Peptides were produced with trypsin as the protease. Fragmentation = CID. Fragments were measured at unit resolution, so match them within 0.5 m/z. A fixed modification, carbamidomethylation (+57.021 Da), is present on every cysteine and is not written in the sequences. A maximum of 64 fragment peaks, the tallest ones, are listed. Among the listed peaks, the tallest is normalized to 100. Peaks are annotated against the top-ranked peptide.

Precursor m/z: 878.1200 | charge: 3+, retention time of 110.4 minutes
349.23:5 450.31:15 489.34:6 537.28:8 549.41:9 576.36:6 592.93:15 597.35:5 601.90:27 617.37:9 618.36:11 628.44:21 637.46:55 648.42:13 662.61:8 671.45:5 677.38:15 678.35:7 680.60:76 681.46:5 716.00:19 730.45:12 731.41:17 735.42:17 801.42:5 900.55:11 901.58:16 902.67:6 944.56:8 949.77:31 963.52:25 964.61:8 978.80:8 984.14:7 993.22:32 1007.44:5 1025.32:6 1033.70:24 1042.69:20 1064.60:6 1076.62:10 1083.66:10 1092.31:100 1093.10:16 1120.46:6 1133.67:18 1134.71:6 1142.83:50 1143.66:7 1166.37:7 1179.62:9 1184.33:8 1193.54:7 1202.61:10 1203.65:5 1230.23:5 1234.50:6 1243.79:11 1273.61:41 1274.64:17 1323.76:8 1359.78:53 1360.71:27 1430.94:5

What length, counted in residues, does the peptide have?
26 residues long.

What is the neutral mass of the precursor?
First m/z − 1.00728, then × 3: 2631.338 Da.

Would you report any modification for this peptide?
No.

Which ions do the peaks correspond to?
349.23 = y3 +TTK, 450.31 = y4 +T, 549.41 = y5 +V, 648.42 = y6 +V, 735.42 = y7 +S, 963.52 = y9 +DL, 1076.62 = y10 +I, 1133.67 = y11 +G, 1359.78 = y13 +PE, 680.60 = y13^2, 1430.94 = y14 +A, 716.00 = y14^2, 978.80 = y19^2, 1064.60 = y21^2 +AT, 576.36 = b6, 677.38 = b7 +T, 944.56 = b10 +PVA, 537.28 = b11^2 +E, 1202.61 = b12 +E, 601.90 = b12^2, 1273.61 = b13 +A, 637.46 = b13^2, 949.77 = b19^2, 993.22 = b20^2 +S, 1042.69 = b21^2 +V, 1092.31 = b22^2 +V, 1142.83 = b23^2 +T, 1243.79 = b25^2 +TT, 671.45 = y13-H2O^2, 628.44 = b13-H2O^2, 984.14 = b20-H2O^2, 1033.70 = b21-H2O^2, 678.35 = b7 iso1, 964.61 = y9 iso1, 1134.71 = y11 iso1, 1203.65 = b12 iso1, 1274.64 = b13 iso1, 1360.71 = y13 iso1

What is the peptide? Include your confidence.
  HQAPAATPVAEEAPEGIDLSVVTTTK: secure

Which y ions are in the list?
y3, y4, y5, y6, y7, y9, y10, y11, y13, y14, y19 and y21.

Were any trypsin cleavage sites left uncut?
Count: 0.